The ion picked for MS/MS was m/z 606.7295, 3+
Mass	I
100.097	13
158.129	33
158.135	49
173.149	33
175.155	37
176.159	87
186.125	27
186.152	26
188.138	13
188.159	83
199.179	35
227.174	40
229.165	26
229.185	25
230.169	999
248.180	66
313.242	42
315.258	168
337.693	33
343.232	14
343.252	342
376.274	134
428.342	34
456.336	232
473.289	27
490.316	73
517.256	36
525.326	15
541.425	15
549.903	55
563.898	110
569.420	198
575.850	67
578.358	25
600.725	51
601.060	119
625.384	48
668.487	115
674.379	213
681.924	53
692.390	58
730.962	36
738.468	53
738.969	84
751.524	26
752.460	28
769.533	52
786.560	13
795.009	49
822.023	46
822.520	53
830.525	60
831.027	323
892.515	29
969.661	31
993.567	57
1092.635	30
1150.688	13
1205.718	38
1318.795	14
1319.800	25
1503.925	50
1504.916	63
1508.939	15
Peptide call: (tmt)-LLLVTK(tmt)W(ox)NK(tmt)
Conf.: 0.90
Mods: a TMT 6/10/11-plex tag on the N-terminus, a TMT 6/10/11-plex tag on K6, oxidation on W7 and a TMT 6/10/11-plex tag on K9 | Calculated mass: 1817.1747 Da | Mass error: -4.4 ppm | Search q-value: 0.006 | Neutral mass: 1817.167 Da | Stretches of unproven order: none
Fragment assignments:
| m/z | ion |
|---|---|
| 230.169 | intact tag |
| 343.252 | b_1 |
| 456.336 | b_2 |
| 674.379 | y_3-18 |
| 569.420 | b_3 |
| 315.258 | a_1 |
| 376.274 | y_1 |
| 668.487 | b_4 |
| 563.898 | b_6^2+ |
| 738.969 | y_8^2+ isotope |
| 490.316 | y_2 |
| 575.850 | y_5^2+ |
| 692.390 | y_3 |
| 738.468 | y_8^2+ |
| 681.924 | y_7^2+ |
| 769.533 | b_5 |
| 600.725 | precursor-18^3+ |
| 625.384 | y_6^2+ |
| 428.342 | a_2 |
| 473.289 | y_2-17 |
| 751.524 | b_5-18 |
| 541.425 | a_3 |
| 525.326 | y_4^2+ |
| 1150.688 | y_5 |

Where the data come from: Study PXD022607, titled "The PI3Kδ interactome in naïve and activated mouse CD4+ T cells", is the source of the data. Source organism: Mus musculus. Conditions of this sample: material: CD4+ T cell blasts; extract: streptavidin affinity purification; mixed: p110δ-AviTag vs control pull-down, unstimulated vs TCR-stimulated. Protease for the digest: trypsin. Peptides were fragmented with HCD and the spectra were recorded on Q Exactive Plus.